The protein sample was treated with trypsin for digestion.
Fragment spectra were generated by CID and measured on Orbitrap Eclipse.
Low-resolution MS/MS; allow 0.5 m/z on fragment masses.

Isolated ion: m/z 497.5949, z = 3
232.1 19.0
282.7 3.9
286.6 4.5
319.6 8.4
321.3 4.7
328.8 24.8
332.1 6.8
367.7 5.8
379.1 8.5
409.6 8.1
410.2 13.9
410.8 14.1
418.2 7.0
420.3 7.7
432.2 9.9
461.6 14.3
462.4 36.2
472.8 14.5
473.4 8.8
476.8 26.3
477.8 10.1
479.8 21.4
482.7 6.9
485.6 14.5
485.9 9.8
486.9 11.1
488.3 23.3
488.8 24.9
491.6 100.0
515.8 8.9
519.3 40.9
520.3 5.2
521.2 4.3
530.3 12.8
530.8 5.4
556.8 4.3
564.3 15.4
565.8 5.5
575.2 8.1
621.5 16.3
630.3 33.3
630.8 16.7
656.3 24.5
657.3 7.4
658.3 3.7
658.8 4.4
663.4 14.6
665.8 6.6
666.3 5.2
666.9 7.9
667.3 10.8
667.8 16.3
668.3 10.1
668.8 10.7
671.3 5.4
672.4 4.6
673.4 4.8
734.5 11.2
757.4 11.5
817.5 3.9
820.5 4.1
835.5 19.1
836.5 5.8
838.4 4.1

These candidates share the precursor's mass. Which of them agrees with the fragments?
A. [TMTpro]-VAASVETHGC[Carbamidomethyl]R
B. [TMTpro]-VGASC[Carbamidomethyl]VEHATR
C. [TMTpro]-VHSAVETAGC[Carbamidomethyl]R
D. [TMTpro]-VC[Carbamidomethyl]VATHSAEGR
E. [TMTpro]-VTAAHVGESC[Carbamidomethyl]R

Answer: D ([TMTpro]-VC[Carbamidomethyl]VATHSAEGR). How many b and y ions does each candidate match? 3 for A, 4 for B, 5 for C, 16 for D and 1 for E.

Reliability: 99%
Peak labels: 232.1 = y2; 328.8 = y6²⁺; 379.1 = y7²⁺; 418.2 = b5²⁺; 432.2 = y4; 486.9 = b6²⁺; 491.6 = p-H2O³⁺; 519.3 = y5; 520.3 = y5 M+1; 530.3 = b7²⁺; 564.3 = b2; 565.8 = b8²⁺; 621.5 = b9-H2O²⁺; 630.3 = b9²⁺; 656.3 = y6; 657.3 = y6 M+1; 658.8 = b10²⁺; 663.4 = b3; 734.5 = b4; 757.4 = y7; 817.5 = b5-H2O; 835.5 = b5; 836.5 = b5 M+1